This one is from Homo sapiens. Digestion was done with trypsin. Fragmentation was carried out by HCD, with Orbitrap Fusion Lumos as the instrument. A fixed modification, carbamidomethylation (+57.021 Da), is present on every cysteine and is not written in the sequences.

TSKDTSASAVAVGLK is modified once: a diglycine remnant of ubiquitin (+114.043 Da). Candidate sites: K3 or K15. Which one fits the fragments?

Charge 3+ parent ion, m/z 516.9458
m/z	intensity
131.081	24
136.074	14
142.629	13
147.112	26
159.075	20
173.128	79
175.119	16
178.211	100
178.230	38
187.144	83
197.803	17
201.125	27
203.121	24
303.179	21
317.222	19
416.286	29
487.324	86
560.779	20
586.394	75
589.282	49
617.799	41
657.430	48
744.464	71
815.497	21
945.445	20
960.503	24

The evidence from y5 at 487.324, y6 at 586.394 and y8 at 744.464 fits K3 and not K15. Site = K3; peptide = TSK[GG]DTSASAVAVGLK.

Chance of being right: 99%
Peaks accounted for: 147.112: y1 | 317.222: y3 | 416.286: y4 | 487.324: y5 | 586.394: y6 | 657.430: y7 | 744.464: y8 | 815.497: y9